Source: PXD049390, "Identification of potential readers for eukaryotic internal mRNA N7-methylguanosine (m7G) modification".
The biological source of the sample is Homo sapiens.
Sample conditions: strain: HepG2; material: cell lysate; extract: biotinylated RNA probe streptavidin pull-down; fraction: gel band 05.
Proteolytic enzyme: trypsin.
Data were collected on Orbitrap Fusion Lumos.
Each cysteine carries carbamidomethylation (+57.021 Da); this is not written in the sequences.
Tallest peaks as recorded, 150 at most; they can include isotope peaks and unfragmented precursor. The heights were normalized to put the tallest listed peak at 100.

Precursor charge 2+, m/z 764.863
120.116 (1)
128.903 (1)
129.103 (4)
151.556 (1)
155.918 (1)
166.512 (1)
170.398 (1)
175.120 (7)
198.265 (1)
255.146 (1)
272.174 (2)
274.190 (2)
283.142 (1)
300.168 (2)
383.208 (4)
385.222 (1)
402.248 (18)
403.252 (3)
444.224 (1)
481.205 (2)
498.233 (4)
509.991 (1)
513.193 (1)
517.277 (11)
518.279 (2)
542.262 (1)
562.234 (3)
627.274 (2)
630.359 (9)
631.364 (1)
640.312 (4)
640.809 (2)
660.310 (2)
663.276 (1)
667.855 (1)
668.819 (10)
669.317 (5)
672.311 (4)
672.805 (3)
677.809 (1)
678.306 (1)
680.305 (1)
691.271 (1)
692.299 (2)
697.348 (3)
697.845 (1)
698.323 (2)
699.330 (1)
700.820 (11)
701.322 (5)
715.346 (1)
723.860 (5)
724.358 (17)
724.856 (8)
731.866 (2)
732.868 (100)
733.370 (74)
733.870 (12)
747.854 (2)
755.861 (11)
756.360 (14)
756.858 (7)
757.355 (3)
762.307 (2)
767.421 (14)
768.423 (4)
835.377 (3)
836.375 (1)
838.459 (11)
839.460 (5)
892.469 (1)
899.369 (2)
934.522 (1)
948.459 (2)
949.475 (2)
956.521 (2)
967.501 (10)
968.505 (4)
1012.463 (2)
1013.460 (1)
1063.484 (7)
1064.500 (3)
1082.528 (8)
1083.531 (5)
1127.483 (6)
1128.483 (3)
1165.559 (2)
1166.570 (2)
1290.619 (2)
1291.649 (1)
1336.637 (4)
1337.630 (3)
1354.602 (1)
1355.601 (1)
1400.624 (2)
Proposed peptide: KGNM(+15.99)DEAHIDQVR
ID confidence: 0.99
PTMs: oxidation on M4; Formula: C61H101N21O23S; Share of listed intensity explained: 85%; Bond coverage: 12 of 12; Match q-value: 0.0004; Residues whose order the peaks leave open: none
Assignments:
m/z 175.120: y1
m/z 272.174: a3
m/z 274.190: y2
m/z 283.142: b3-NH3
m/z 300.168: b3
m/z 383.208: b4-CH4SO
m/z 385.222: y3-NH3
m/z 402.248: y3
m/z 403.252: y3 isotope
m/z 498.233: b5-CH4SO
m/z 517.277: y4
m/z 518.279: y4 isotope
m/z 562.234: b5
m/z 627.274: b6-CH4SO
m/z 630.359: y5
m/z 631.364: y5 isotope
m/z 640.312: y11-CH4SO 2+
m/z 640.809: y11-CH4SO 2+ isotope
m/z 663.276: a6
m/z 668.819: y12-CH4SO 2+
m/z 669.317: y12-CH4SO 2+ isotope
m/z 672.311: y11 2+
m/z 677.809: b12 2+
m/z 678.306: b12 2+ isotope
m/z 691.271: b6
m/z 692.299: y12-NH3 2+
m/z 700.820: y12 2+
m/z 701.322: y12 2+ isotope
m/z 732.868: precursor-CH4SO 2+
m/z 733.370: precursor-CH4SO 2+ isotope
m/z 733.870: precursor-CH4SO 2+ 2nd isotope
m/z 755.861: precursor-H2O 2+
m/z 756.360: precursor-NH3 2+
m/z 756.858: precursor-NH3 2+ isotope
m/z 757.355: precursor-NH3 2+ 2nd isotope
m/z 762.307: b7
m/z 767.421: y6
m/z 768.423: y6 isotope
m/z 835.377: b8-CH4SO
m/z 836.375: b8-CH4SO isotope
m/z 838.459: y7
m/z 839.460: y7 isotope
m/z 899.369: b8
m/z 948.459: b9-CH4SO
m/z 967.501: y8
m/z 968.505: y8 isotope
m/z 1012.463: b9
m/z 1013.460: b9 isotope
m/z 1063.484: b10-CH4SO
m/z 1082.528: y9
m/z 1083.531: y9 isotope
m/z 1127.483: b10
m/z 1128.483: b10 isotope
m/z 1165.559: y10-CH4SO
m/z 1166.570: y10-CH4SO isotope
m/z 1290.619: b12-CH4SO
m/z 1336.637: y12-CH4SO
m/z 1337.630: y12-CH4SO isotope
m/z 1354.602: b12
m/z 1355.601: b12 isotope
m/z 1400.624: y12